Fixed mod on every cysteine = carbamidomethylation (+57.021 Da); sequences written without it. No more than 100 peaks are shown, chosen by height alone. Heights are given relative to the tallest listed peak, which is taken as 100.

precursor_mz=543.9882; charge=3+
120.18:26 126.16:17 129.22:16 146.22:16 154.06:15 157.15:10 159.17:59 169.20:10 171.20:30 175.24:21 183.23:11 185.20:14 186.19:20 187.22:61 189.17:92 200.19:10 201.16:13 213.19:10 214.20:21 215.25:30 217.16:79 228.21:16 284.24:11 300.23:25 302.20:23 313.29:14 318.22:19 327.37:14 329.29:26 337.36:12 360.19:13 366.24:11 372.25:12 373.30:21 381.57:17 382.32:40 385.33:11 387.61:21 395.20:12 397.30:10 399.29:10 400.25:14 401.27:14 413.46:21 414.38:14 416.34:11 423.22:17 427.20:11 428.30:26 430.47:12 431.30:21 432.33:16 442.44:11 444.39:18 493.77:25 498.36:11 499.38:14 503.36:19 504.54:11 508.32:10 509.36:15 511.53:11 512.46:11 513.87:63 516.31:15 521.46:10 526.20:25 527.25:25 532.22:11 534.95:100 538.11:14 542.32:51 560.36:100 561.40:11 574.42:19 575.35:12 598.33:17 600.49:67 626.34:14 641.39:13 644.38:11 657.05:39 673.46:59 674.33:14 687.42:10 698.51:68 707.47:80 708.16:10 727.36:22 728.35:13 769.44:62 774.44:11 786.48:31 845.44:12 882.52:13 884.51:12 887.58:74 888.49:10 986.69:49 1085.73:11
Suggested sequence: SETLNVVTLLGSLRK
Confidence: 99%
Modified residues: none
Calculated monoisotopic mass: 1628.9461 Da
Explained intensity: 36%
Cleavages seen: 11 of 14
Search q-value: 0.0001
Measured neutral mass: 1628.943 Da
Ion assignments: 560.36 [y5]; 189.17 [a2]; 707.47 [y13 2+]; 217.16 [b2]; 887.58 [y8]; 600.49 [y11 2+]; 673.46 [y6]; 986.69 [y9]; 657.05 [y12 2+]; 786.48 [y7]; 493.77 [y9 2+]; 431.30 [b4]; 503.36 [y4]; 318.22 [b3]; 444.39 [y8 2+]; 626.34 [b6-H2O]; 674.33 [y6 isotope]; 372.25 [b7 2+]; 644.38 [b6]; 561.40 [y5 isotope]; 1085.73 [y10]; 416.34 [y3]; 399.29 [y3-NH3]; 888.49 [y8 isotope]

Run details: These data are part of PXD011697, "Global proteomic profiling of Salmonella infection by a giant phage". The proteins underwent trypsin digestion. MS/MS acquired on Orbitrap Fusion Lumos. MS2 resolution: low (0.5 m/z tolerance).